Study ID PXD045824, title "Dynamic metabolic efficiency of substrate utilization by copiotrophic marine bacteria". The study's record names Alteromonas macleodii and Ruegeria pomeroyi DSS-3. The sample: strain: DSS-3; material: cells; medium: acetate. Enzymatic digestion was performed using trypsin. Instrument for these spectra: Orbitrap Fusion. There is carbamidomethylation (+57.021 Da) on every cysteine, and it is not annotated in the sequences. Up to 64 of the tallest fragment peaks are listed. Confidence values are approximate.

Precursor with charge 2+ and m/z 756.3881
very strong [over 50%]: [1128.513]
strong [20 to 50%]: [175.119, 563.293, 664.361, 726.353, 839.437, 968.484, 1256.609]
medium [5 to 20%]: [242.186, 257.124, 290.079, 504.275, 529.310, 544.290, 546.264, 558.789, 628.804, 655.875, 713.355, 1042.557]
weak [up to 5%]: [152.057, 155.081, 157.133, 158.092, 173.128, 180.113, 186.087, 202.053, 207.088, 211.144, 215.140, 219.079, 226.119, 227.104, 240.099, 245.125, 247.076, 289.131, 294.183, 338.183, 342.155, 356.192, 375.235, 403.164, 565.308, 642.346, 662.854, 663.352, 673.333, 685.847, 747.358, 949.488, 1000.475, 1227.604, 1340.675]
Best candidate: AAIKCEIYPQYR (prob. 0.99)
Mods: only the fixed ones
Elemental formula: C68H106N18O19S
Bonds covered: 8 of 11
Protein: Peptidase T (pepT, Q5LLU1)
Taxon: Ruegeria pomeroyi
Neutral mass: 1510.762 Da
Ion assignments: y(8) = 1128.513 | y(4) = 563.293 | y(7) = 968.484 | y(9) = 1256.609 | y(1) = 175.119 | y(5) = 726.353 | y(6) = 839.437 | y(9)^2 = 628.804 | internal IK = 242.186 | b(5) = 544.290 | y(4)-17 = 546.264 | internal CE = 290.079 | internal PQ = 226.119 | internal CEI = 403.164 | internal KC = 289.131 | b(8) = 949.488 | y(1)-17 = 158.092 | y(2) = 338.183 | b(6) = 673.333